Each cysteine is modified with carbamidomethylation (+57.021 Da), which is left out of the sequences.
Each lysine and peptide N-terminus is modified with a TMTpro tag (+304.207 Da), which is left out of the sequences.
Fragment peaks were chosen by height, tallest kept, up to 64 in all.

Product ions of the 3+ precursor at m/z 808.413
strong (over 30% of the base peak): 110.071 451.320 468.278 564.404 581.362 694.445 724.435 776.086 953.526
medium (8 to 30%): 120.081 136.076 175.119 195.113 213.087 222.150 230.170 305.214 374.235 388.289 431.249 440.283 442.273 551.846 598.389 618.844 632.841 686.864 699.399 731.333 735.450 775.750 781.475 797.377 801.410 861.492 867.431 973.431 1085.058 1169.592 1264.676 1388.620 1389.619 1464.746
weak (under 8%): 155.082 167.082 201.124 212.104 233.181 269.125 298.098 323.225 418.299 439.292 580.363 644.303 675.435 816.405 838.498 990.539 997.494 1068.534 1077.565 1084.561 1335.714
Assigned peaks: 451.320 [y1 +K] | 564.404 [y2 +L] | 724.435 [y3 +C] | 861.492 [y4 +H] | 431.249 [y4(2+)] | 990.539 [y5 +E] | 468.278 [b1 +Y] | 581.362 [b2 +L] | 694.445 [b3 +L] | 781.475 [b4 +S] | 838.498 [b5 +G] | 953.526 [b6 +D] | 686.864 [y9-H3PO4(2+)] | 816.405 [y12-H3PO4(2+)] | 1264.676 [b9-H3PO4] | 1335.714 [b10-H3PO4] | 1464.746 [b11-H3PO4] | 801.410 [b12-H3PO4(2+)] | 440.283 [a1] | 775.750 [p-H3PO4(3+)] | 201.124 [internal LS] | 298.098 [internal HC] | 110.071 [imm H] | 136.076 [imm Y] | 305.214 [cleaved tag]
Candidate: YLLSGDIS(+79.97)EAEHCLK
Confidence: 0.99
Explained intensity: 59%
Protein's organism: Homo sapiens
Specificity: one end was not made by the enzyme

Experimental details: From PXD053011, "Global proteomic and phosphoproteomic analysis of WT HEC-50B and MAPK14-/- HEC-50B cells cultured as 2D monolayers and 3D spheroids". Taxonomy: Homo sapiens. The sample: strain: HEC-50B; material: cells; time: 12 days culture; extract: phosphopeptides (Fe-NTA enrichment); mixed conditions: wild type and MAPK14 knockout, 2D monolayer and 3D spheroid; fraction: 4. Proteolysis: trypsin. The measurements used Orbitrap Exploris 480 as the mass spectrometer and HCD for fragmentation.